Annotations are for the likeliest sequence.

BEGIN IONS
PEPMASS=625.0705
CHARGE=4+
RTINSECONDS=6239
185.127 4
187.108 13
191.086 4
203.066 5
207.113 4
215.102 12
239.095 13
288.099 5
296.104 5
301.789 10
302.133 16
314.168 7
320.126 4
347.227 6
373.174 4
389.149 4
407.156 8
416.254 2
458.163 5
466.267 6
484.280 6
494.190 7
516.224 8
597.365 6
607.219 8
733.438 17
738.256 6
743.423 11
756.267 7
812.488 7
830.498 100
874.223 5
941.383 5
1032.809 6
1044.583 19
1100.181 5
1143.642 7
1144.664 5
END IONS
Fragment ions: 185.127 internal-IA, 187.108 internal-DV-CO, 191.086 a2, 203.066 internal-SD, 215.102 internal-DV, 288.099 b3-H2O, 302.133 internal-SDV, 314.168 internal-DVV, 347.227 y3, 407.156 internal-SFGD, 607.219 b6-H2O, 733.438 y7, 738.256 b7-H2O, 756.267 b7, 812.488 y8-H2O, 830.498 y8, 1044.583 y10, 1143.642 y11
Peptide call: MSSFGDMIALSDVVDVPTATIISK, probability 90%
Modifications: none | Formula: C109H181N25O37S2 | Theoretical neutral mass: 2496.2492 Da | Precursor error: +1.5 ppm | Explained intensity: 68% | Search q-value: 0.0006 | Organism: Sordaria macrospora | Residues whose order the peaks leave open: M1-M7, I8-V13, D15-V16, T18-I21, I22-K24

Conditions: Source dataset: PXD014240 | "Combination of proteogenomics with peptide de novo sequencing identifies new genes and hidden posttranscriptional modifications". Taxonomy: Sordaria macrospora. Conditions of this sample: strain: R19027 (wild type); genotype: wild type; genome: PRJNA391581; material: mycelium; time: 7 days; medium: BMM liquid medium; method: trypsin digestion, pH 8. Protease used: trypsin.